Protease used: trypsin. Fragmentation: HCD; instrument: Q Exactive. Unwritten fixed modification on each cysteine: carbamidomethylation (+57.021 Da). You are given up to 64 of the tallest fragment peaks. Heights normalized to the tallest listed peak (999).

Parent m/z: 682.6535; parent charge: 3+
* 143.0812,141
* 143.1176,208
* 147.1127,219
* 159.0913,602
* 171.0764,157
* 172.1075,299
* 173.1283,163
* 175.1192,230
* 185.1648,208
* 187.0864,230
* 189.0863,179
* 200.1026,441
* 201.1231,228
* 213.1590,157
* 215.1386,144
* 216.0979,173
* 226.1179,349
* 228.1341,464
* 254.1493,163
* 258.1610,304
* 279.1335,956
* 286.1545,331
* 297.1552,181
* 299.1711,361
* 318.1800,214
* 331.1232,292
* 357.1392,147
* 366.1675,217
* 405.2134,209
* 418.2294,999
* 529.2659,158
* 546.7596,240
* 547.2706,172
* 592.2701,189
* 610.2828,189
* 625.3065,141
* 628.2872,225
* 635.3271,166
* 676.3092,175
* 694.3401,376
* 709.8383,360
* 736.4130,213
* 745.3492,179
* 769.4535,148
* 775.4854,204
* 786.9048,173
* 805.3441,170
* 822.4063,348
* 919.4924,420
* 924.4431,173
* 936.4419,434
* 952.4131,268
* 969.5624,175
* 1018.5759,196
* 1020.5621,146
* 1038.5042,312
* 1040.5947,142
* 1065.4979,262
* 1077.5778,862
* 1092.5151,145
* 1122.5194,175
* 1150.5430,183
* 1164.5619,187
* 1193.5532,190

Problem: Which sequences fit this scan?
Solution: STDGPVAPQAWNQFEPSSK
Confidence in the match: near certain, 99%

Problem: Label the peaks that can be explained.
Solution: 147.11 (y_1); 159.09 (Imm-W); 171.08 (b_2-H2O); 189.09 (b_2); 254.15 (internal GPV); 297.16 (internal APQ); 418.23 (y_4); 529.27 (y_5-H2O); 547.27 (y_5); 610.28 (b_7-H2O); 628.29 (b_7); 694.34 (y_6); 709.84 (y_12^2); 745.35 (y_13^2); 822.41 (y_7); 924.44 (b_10); 936.44 (y_8); 1092.52 (b_11-H2O); 1122.52 (y_9); 1193.55 (y_10)

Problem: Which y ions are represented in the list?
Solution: y1, y4, y5, y6, y7, y8, y9, y10, y12 and y13.